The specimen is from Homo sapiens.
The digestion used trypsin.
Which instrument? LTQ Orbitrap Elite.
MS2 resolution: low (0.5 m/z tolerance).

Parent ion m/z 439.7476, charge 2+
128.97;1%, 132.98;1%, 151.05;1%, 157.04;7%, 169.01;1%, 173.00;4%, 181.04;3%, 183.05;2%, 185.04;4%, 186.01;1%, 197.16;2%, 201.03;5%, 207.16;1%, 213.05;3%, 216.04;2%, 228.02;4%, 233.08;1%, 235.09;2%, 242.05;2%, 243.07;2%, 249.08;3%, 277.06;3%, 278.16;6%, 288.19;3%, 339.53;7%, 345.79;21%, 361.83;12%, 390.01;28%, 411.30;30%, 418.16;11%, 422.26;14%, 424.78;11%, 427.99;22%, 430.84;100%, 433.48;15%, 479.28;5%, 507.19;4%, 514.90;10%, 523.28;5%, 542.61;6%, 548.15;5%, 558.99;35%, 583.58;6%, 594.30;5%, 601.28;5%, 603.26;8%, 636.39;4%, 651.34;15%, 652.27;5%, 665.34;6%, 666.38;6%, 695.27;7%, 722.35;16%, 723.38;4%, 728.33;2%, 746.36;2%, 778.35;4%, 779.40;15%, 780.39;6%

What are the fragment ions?
157.04  b2
228.02  b3
361.83  y7²⁺
430.84  prec-H2O²⁺
479.28  y4
594.30  y5
651.34  y6
652.27  y6 isotope
722.35  y7
723.38  y7 isotope
728.33  b8
779.40  y8
780.39  y8 isotope

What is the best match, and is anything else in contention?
{"VGAGDSQLK[+4.0251]": 0.99}